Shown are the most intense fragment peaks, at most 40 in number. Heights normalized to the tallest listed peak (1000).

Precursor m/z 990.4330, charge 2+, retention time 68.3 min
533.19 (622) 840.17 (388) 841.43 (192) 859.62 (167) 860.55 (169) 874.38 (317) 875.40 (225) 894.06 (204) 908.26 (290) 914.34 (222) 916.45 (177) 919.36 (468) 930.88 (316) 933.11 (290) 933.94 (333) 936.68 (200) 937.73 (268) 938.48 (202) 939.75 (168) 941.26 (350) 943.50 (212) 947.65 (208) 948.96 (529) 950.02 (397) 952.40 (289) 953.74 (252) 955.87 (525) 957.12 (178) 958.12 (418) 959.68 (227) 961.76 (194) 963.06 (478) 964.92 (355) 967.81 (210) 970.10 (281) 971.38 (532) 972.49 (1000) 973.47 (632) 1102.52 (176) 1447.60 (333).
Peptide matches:
  LEEDEDFLDNLNPC[Carbamidomethyl]TR (0.90)
Modified residues: carbamidomethylation on C14
Matched intensity: 17%
Observed mass: 1978.851 Da
Stretches of unproven order: E2-F7, L8-D9, N10-N12, P13-R16
Ions assigned:
m/z 533.19: y4
m/z 860.55: y14-H2O(2+) or b7-H2O
m/z 874.38: y7
m/z 875.40: y7 isotope
m/z 933.94: y15(2+)
m/z 1102.52: y9
m/z 1447.60: b12

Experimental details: Protein digestion was performed with trypsin. Precursors were fragmented using CID. Fragment m/z values are accurate only to about 0.5.